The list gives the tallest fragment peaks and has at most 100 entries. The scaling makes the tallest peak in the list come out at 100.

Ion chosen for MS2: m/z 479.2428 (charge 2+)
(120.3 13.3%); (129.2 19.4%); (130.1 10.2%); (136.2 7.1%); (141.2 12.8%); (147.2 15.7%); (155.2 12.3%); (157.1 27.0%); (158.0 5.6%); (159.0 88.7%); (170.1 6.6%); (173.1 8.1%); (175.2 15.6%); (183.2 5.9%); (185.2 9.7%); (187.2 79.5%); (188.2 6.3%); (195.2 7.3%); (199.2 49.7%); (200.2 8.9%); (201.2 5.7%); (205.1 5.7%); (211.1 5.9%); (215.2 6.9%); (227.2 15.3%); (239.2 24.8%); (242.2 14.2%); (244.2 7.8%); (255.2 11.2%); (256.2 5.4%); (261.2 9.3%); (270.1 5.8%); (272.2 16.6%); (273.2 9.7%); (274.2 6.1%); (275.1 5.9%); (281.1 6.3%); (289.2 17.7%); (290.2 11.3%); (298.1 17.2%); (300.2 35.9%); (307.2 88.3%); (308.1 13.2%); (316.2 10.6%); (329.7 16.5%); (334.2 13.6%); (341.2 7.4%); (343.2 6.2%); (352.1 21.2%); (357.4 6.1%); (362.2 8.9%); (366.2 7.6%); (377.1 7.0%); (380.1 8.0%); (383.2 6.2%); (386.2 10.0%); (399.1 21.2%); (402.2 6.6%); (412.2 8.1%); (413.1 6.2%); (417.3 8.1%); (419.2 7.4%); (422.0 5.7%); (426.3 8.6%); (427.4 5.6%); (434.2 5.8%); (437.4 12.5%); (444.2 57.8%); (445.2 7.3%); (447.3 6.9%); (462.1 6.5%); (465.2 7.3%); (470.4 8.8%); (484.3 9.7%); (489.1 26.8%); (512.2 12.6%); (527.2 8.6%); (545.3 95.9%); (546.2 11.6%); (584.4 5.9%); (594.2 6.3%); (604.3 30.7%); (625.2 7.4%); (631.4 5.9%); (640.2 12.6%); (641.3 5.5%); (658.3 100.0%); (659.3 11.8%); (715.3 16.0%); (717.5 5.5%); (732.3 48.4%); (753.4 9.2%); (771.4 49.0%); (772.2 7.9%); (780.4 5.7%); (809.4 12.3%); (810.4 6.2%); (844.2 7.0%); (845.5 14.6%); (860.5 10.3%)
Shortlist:
#1 DALLTHC(cam)K (confident, 99%)
Formula: C40H68N12O13S; Calculated monoisotopic mass: 956.4750 Da; Bonds covered: 6 of 7; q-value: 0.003; Species: Homo sapiens; Termini: one end was not made by the enzyme
Interpreted peaks: 147.2 -> y1+, 159.0 -> a2+, 187.2 -> b2+, 272.2 -> a3+, 300.2 -> b3+, 307.2 -> y2+, 329.7 -> y5++, 426.3 -> y3-H2O+, 444.2 -> y3+, 445.2 -> y3+ isotope, 470.4 -> prec-H2O++, 545.3 -> y4+, 546.2 -> y4+ isotope, 658.3 -> y5+, 659.3 -> y5+ isotope, 753.4 -> y6-H2O+, 771.4 -> y6+, 772.2 -> y6+ isotope

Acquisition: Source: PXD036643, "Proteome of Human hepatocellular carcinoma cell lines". Species sampled: Homo sapiens. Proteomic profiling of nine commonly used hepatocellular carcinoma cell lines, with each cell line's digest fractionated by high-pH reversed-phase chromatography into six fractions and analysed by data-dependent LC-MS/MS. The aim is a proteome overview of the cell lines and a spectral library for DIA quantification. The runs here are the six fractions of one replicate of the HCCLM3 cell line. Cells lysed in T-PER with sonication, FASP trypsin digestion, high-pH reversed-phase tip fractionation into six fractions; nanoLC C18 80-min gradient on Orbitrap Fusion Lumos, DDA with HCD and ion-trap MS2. Cleaved with trypsin. Fragmentation = HCD. Fragment masses are of low resolution, good to about 0.5 m/z.